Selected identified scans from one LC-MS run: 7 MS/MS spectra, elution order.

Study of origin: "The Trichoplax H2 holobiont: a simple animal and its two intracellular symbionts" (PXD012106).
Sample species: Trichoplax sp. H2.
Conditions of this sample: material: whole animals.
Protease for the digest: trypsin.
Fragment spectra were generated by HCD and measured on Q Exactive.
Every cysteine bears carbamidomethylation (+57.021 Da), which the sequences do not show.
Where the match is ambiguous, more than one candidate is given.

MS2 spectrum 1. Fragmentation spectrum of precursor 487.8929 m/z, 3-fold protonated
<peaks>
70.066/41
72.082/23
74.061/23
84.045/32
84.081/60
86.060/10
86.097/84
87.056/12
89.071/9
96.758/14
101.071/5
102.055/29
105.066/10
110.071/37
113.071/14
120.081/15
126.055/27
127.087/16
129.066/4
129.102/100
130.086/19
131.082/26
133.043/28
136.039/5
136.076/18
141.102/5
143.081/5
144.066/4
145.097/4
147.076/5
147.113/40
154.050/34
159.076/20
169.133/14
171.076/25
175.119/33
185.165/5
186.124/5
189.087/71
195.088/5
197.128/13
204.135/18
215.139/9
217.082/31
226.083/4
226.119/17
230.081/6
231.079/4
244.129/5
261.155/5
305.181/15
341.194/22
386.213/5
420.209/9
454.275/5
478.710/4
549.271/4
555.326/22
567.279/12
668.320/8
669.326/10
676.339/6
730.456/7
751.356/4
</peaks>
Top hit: SESSCNEITLHGK - 99%
Identified fragments:
y1-H2O 129.10
immonium L/I 86.10
a2 189.09
immonium K-NH3 84.08
y1 147.11
immonium H 110.07
immonium E-H2O 84.05
b2 217.08
immonium E 102.06
immonium C(cam) 133.04
y1++ 74.06
y5 555.33
y3 341.19
y1-NH3 130.09
y2 204.14
immonium N 87.06
y2-H2O 186.12
y4 454.28

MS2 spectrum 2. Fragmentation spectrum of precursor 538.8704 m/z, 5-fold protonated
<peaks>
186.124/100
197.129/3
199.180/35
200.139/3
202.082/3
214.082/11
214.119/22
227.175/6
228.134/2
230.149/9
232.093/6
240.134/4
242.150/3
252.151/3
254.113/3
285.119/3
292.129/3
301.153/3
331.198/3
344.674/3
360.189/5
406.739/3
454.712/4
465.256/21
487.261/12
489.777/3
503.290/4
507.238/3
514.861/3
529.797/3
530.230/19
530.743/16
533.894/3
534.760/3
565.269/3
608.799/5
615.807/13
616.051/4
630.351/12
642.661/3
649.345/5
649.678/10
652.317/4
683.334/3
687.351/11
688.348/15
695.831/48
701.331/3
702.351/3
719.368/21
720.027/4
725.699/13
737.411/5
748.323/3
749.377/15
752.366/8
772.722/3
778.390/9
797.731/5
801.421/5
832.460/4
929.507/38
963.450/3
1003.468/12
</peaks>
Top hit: NVSGSADNSEEKNVTTKPISEAERK - 99%
Identified fragments:
a2 186.12
y8 929.51
b2 214.12
y6 719.37
y8++ 465.26
y20+++ 749.38
y19+++ 725.70
y11++ 630.35
SGS-H2O internal 214.08
y18+++ 687.35
y17+++ 13C 649.68
TK internal 230.15
y21+++ 778.39
SGS internal 232.09
y6++ 360.19
y17+++ 649.35
y4 503.29
y7 832.46
b3 301.15
y4++ 252.15
TTK internal 331.20
NS internal 202.08

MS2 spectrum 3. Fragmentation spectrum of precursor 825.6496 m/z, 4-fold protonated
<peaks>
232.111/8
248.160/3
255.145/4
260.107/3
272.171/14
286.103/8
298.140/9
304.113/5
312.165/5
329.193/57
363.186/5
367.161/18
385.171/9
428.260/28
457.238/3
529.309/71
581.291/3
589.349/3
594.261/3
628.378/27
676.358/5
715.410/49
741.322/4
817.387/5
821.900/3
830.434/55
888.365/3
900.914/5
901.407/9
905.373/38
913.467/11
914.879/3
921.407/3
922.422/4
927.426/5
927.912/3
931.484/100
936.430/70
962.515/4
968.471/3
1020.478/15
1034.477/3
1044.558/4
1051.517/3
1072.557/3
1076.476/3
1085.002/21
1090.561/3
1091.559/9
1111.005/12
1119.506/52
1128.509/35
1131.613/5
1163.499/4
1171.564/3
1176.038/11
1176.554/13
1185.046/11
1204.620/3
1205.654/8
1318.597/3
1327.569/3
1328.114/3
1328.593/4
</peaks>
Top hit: EFRENNDPTTLTTSHGAPAESITDSVTVGPR - 90%
Identified fragments:
y9 931.48
y5 529.31
b17++ 936.43
y3 329.19
y8 830.43
b21-H2O++ 1119.51
y7 715.41
b7 905.37
b21++ 1128.51
y4 428.26
y6 628.38
b20++ 1085.00
b19++ 1020.48
y2 272.17
b22-NH3++ 1176.55
b22++ 1185.05
b22-H2O++ 1176.04
y9-H2O 913.47
PAES internal 385.17
PAE internal 298.14
TDS-H2O internal 286.10
TDS internal 304.11
b16++ 900.91
b17-H2O++ 927.43
y3-NH3 312.17
y11 1131.61
y2-NH3 255.15
y10 1044.56
b25-NH3++ 1328.11
b20-NH3++ 1076.48
y9-H2O++ 457.24
b10-NH3++ 594.26
y22-NH3++ 1090.56
b17-NH3++ 927.91

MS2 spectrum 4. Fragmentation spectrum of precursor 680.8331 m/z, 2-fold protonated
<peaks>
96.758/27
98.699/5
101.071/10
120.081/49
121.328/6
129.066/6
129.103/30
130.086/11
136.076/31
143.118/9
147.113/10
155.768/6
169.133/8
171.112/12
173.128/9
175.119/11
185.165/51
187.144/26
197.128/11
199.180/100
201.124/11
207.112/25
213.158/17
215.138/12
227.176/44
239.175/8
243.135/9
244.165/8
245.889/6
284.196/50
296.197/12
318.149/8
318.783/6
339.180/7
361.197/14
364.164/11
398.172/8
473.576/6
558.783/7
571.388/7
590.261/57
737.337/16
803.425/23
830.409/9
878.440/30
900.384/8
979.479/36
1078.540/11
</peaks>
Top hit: LLSFYFPECGK - 99%
Identified fragments:
a2 199.18
y5 590.26
immonium F 120.08
b2 227.18
immonium Y 136.08
y1-H2O 129.10
y6 737.34
b3-H2O 296.20
y3 364.16
LS internal 201.12
y1-NH3 130.09
y1 147.11
LS-CO internal 173.13
y7 900.38
SFY internal 398.17

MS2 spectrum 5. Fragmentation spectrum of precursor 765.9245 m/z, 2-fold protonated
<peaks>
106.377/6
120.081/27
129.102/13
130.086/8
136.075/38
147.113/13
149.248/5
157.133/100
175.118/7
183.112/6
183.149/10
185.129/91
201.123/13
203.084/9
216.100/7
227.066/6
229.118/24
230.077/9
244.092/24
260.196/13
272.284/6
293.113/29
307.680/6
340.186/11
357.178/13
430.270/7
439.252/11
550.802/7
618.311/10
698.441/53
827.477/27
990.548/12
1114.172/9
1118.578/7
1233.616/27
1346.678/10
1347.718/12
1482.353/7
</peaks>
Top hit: AIIDQYEPLEVLK - 99%
Identified fragments:
a2 157.13
b2 185.13
y6 698.44
immonium Y 136.08
YE internal 293.11
y7 827.48
y10 1233.62
DQ internal 244.09
ID internal 229.12
y1-H2O 129.10
ID-CO internal 201.12
IDQ internal 357.18
y2 260.20
y1 147.11
y8 990.55
EPL internal 340.19
PLEV internal 439.25
y1-NH3 130.09
y9-H2O++ 550.80

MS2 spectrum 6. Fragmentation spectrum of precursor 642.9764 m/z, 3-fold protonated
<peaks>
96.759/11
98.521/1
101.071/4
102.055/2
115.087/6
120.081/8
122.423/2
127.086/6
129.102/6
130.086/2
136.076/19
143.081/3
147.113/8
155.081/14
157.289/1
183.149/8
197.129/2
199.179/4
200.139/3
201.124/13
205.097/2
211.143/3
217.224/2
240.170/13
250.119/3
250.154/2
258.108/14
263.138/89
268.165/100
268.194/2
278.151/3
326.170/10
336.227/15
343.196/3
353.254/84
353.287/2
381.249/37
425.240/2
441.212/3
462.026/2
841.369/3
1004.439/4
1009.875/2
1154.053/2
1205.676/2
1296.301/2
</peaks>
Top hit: AADIPLDVQYGDLDYMK - 90%
Identified fragments:
immonium Y 136.08
b3 258.11
y1 147.11
y1-H2O 129.10
a2 115.09
immonium Q 101.07
y8 1004.44
y3 441.21
b2 143.08
y7 841.37
y2 278.15
y1-NH3 130.09

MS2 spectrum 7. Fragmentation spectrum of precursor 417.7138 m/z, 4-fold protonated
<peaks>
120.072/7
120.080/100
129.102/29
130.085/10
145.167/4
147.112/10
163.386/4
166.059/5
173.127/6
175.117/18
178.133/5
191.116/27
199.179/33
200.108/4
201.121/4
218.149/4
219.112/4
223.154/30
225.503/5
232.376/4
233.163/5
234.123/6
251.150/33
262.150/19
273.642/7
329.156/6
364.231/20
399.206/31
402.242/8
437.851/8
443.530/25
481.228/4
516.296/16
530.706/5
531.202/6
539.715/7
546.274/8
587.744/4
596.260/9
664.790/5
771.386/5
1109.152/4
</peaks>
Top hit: LLLHICENEFHSR - 99%
Identified fragments:
immonium F 120.08
LH internal 251.15
a2 199.18
y3 399.21
LH-CO internal 223.15
y10+++ 443.53
LLH internal 364.23
y2 262.15
y1 175.12
y9++ 596.26
y4 546.27
y8++ 539.72
y4++ 273.64
y8-NH3++ 531.20
y5-H2O++ 329.16
y10++ 664.79
y8-H2O++ 530.71
y9-NH3++ 587.74
y11+++ 481.23
y3++ 200.11